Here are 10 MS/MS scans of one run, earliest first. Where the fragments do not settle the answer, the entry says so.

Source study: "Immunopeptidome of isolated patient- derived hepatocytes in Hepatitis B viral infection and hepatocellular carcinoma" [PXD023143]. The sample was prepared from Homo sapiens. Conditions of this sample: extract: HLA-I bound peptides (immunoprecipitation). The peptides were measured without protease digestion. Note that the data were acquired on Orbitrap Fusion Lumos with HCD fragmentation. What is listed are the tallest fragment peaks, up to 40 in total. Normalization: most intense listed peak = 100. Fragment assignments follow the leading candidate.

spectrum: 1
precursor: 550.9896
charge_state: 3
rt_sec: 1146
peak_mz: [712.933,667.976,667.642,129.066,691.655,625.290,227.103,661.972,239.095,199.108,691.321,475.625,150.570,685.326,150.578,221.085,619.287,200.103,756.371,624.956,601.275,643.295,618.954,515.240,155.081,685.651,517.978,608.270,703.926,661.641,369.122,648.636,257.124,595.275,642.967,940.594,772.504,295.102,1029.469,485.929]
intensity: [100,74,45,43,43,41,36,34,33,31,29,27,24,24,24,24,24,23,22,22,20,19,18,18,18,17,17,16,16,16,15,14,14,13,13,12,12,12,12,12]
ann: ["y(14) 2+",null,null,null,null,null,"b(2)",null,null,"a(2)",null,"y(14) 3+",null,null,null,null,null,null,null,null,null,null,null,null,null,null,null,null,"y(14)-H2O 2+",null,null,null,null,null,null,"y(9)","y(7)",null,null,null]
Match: PEPTKSAPAPKKGSKK
Confidence: low, 60%
Lower-ranked matches: another sequence or form (low, 40%)
Observed mass: 1649.947 Da

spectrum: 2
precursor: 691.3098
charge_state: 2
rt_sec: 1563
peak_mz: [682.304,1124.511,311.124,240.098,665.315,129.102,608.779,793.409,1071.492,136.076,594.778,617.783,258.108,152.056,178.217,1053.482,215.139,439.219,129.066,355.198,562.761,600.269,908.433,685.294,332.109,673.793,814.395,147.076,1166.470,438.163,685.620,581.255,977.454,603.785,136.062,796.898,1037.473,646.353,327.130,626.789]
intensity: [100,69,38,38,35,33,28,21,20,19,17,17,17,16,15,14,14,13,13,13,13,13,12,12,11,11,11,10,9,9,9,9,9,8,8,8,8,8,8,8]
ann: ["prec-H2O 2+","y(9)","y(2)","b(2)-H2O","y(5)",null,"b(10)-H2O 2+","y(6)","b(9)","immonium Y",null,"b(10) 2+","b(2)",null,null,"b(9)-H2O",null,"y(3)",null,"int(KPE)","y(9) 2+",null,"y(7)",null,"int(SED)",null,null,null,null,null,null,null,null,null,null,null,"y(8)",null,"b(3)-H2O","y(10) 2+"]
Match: EQSEDKPEKYE
Confidence: high, 99%
PTMs: none; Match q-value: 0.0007; Organism: Homo sapiens; Observed mass: 1380.605 Da; Residues whose order the peaks leave open: P7-E8

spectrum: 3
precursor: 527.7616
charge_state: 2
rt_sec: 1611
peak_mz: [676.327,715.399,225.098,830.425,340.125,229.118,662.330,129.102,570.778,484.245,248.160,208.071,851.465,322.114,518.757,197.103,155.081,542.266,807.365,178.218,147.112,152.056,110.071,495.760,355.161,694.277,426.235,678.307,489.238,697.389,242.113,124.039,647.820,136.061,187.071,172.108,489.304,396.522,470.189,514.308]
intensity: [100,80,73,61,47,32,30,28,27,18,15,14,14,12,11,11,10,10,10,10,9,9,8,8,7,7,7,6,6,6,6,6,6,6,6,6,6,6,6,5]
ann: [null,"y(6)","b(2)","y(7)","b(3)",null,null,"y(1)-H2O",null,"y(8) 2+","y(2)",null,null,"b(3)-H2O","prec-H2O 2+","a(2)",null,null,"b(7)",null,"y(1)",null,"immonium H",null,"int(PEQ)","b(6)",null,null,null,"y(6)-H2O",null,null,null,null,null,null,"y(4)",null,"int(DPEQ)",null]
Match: SHDPEQLTK
Confidence: high, 99%
PTMs: none; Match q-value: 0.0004; Observed mass: 1053.509 Da; Residues whose order the peaks leave open: P4-E5

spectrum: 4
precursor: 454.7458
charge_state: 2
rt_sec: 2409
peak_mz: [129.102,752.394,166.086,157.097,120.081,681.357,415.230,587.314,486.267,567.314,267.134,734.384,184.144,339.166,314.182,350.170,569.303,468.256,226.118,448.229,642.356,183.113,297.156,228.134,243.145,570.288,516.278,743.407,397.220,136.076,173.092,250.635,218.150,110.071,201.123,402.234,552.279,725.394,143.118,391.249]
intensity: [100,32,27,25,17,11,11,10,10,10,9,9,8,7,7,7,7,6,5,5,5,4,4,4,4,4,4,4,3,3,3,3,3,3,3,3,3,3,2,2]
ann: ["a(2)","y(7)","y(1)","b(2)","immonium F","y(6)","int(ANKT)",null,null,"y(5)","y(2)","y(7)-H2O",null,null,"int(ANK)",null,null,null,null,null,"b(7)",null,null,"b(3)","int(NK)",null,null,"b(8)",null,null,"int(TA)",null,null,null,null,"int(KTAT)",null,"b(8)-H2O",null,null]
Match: GVANKTATF
Confidence: high, 99%
PTMs: none; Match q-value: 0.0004; Organism: Homo sapiens; Observed mass: 907.477 Da; Residues whose order the peaks leave open: G1-V2, K5-A7

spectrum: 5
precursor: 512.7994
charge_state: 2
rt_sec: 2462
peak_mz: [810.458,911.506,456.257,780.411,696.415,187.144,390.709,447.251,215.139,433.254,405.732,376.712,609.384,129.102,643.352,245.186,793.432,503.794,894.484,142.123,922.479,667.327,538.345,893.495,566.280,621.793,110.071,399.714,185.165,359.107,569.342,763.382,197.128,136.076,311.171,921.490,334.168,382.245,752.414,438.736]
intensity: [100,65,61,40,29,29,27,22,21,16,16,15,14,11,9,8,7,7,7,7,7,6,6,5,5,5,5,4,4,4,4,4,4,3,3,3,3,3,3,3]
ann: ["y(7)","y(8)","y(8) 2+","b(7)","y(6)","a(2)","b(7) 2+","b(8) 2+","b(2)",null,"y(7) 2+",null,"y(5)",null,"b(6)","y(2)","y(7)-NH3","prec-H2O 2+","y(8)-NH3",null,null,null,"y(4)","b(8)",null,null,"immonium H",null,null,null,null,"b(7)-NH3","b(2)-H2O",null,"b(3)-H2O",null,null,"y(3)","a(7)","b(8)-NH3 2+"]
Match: ITNSARHLL
Confidence: high, 99%
PTMs: none; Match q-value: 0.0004; Organism: Homo sapiens; Observed mass: 1023.584 Da; Residues whose order the peaks leave open: none

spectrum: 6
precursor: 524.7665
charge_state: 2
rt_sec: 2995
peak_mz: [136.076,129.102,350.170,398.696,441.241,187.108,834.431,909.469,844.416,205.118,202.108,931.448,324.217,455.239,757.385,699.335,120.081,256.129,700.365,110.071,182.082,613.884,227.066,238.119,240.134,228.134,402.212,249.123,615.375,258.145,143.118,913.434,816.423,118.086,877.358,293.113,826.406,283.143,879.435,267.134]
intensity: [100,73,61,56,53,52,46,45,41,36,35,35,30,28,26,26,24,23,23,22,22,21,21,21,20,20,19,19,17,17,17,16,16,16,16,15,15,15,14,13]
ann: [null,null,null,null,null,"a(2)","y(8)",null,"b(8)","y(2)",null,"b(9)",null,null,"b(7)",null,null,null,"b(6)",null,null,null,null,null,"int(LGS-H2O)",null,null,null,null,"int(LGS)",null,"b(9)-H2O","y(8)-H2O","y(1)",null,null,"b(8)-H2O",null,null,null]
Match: DVSRELGSSV
Confidence: high, 99%
PTMs: none; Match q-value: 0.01; Organism: Homo sapiens; Observed mass: 1047.518 Da; Residues whose order the peaks leave open: D1-V2, S3-L6

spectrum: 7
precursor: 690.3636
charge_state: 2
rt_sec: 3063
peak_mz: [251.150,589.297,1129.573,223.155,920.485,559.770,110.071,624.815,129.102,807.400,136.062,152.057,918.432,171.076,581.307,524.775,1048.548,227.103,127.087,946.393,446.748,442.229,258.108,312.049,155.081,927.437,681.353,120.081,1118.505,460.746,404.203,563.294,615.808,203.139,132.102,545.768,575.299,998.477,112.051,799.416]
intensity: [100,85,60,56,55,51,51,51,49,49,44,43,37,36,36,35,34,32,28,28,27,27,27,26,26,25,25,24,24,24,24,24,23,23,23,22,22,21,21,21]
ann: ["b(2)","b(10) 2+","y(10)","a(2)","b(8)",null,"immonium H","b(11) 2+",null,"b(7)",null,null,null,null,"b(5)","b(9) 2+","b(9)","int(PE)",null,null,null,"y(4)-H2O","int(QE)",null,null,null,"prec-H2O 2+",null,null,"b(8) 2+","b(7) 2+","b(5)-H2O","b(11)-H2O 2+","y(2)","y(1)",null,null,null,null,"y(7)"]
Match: HLSKDPEIQEAL
Confidence: high, 99%
PTMs: none; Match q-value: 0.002; Organism: Homo sapiens; Observed mass: 1378.713 Da; Residues whose order the peaks leave open: H1-L2, S3-D5, P6-E7

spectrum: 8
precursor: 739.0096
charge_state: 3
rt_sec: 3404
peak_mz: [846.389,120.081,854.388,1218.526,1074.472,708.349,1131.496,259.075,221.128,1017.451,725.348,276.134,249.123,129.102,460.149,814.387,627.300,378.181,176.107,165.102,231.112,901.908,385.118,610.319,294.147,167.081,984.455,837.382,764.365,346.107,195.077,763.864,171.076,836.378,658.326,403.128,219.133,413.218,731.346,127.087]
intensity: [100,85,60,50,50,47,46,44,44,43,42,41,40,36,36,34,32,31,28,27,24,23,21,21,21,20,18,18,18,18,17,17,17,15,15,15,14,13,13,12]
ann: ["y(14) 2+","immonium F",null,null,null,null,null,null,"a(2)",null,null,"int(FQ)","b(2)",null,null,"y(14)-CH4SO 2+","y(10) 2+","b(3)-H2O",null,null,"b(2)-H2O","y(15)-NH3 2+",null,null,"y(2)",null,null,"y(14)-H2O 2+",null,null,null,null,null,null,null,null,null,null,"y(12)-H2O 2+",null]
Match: FTFQPDPEPREYGQTQKM(ox)
Confidence: fairly high, 90%
PTMs: oxidation on M18; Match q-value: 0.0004; Organism: Homo sapiens; Observed mass: 2214.007 Da; Residues whose order the peaks leave open: F1-T2, F3-Q4, P5-E8, P9-Q16, K17-M18

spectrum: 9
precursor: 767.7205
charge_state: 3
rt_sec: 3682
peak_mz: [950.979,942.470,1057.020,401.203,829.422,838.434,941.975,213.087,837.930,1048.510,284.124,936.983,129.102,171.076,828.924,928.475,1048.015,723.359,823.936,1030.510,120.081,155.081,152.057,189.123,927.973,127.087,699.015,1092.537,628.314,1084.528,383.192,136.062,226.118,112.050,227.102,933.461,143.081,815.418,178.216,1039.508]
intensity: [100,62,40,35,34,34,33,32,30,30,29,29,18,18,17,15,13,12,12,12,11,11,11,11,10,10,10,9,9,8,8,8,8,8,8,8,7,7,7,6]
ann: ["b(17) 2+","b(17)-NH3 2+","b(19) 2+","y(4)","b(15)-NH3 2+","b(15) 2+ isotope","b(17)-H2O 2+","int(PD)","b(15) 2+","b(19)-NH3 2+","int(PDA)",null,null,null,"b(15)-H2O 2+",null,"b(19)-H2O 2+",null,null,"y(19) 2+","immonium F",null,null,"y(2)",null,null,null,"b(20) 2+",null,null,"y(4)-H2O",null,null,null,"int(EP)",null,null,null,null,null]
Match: QLVDSRSQGRFLGTEPEPDAV
Confidence: fairly high, 90%
PTMs: none; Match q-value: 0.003; Organism: Homo sapiens; Observed mass: 2300.140 Da; Residues whose order the peaks leave open: Q1-L2, V3-E15, P16-E17, P18-D19

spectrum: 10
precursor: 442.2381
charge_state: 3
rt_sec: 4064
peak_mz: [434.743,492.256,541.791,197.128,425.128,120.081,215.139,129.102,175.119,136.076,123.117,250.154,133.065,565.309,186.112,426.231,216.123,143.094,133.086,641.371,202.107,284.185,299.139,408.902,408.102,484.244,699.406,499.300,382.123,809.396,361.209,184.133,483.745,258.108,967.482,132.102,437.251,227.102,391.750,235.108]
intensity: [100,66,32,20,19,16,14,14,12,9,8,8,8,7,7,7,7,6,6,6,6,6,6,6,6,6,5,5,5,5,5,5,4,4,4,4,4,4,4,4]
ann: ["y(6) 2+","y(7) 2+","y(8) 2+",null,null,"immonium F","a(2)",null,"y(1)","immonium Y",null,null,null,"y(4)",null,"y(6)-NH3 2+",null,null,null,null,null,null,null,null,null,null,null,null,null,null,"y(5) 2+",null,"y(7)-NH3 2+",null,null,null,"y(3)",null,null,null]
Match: ELVDFRQYVR
Confidence: high, 99%
PTMs: none; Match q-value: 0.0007; Organism: Homo sapiens; Observed mass: 1323.692 Da; Residues whose order the peaks leave open: E1-L2, Y8-V9